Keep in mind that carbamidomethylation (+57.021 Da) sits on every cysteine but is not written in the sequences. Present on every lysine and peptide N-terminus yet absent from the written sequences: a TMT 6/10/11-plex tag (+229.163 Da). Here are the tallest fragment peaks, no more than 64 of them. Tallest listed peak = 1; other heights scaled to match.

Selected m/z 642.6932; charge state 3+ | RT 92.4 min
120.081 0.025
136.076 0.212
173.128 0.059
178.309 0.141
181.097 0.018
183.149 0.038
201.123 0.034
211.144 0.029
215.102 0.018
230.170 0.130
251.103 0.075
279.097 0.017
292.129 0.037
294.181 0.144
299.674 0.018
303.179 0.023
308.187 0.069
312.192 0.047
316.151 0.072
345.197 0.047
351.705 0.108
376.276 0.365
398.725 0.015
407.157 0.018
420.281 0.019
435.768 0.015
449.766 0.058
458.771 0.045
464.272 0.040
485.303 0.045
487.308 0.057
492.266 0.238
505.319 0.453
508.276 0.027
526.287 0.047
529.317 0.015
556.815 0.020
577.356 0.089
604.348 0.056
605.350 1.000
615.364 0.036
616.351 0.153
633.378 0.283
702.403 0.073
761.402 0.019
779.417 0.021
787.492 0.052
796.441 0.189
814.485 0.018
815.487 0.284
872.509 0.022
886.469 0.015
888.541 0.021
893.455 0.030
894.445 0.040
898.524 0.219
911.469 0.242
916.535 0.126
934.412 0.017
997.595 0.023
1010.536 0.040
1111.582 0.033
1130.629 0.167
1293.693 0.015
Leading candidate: DFLPLTVDYQEK
Conf.: confident
Chemical formula: C84[13C]8H142N16[15N]2O26
Monoisotopic mass: 1925.0552 Da
Precursor error: +1.3 ppm
Matched intensity: 89%
Precursor neutral mass: 1925.058 Da
Order not fixed by the main ion series: none
Fragment matches:
120.081  imm. F
136.076  imm. Y
173.128  internal TV-CO
183.149  internal LP-CO
201.123  internal TV
211.144  internal LP
215.102  internal VD
230.170  whole tag
251.103  internal DY-CO
279.097  internal DY
292.129  internal YQ
294.181  internal PLT-H2O
308.187  y3-H2O++
312.192  internal PLT
316.151  internal TVD
345.197  b1
376.276  y1
398.725  y4++
407.157  internal DYQ
464.272  a2
487.308  y2-H2O
492.266  b2
505.319  y2
526.287  internal PLTVD
577.356  a3
605.350  b3
615.364  y3-H2O
616.351  y3-NH3
633.378  y3
702.403  b4
779.417  y4-NH3
787.492  a5
796.441  y4
815.487  b5
888.541  a6
893.455  y5-H2O
894.445  y5-NH3
898.524  b6-H2O
911.469  y5
916.535  b6
997.595  b7-H2O
1010.536  y6
1111.582  y7
1130.629  b8
1293.693  b9

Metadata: Material from Arabidopsis thaliana was analysed. Experimental condition: strain: Col-4; material: seedlings; genotype: wild type; medium: half-strength Murashige and Skoog, 1% sucrose, agar; fraction: 5. Enzyme used for proteolysis: trypsin. Fragmentation was carried out by HCD, with Orbitrap Fusion Lumos as the instrument.